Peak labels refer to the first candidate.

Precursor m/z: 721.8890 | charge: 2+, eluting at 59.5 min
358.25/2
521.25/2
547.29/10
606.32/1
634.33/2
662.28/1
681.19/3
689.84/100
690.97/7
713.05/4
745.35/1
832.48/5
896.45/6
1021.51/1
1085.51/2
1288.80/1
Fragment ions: [(521.25, "b2"), (547.29, "y3"), (606.32, "a3"), (634.33, "b3"), (662.28, "y4"), (713.05, "precursor-H2O^2+"), (896.45, "b5"), (1085.51, "y7")]
Suggested sequence: [TMT6plex]-QYIM[Oxidation]DGNK[TMT6plex] (confidence 0.99)
Precursor error: -0.4 ppm | Cleavages seen: 5 of 7 | Protein's organism: Paratrimastix pyriformis | Order taken from the database: G6-K8

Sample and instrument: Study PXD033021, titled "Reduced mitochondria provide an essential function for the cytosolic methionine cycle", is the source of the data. Species sampled: Paratrimastix pyriformis. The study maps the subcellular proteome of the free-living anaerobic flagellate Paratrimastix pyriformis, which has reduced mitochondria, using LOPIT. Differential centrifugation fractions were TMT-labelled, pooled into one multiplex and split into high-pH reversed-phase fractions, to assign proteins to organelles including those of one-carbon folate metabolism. Experimental condition: material: cells; tmt channels: differential centrifugation subcellular fractions (LOPIT). Proteins were cut into peptides with trypsin. These are CID spectra acquired on Orbitrap Fusion. Expect fragment mass errors of up to 0.5 m/z.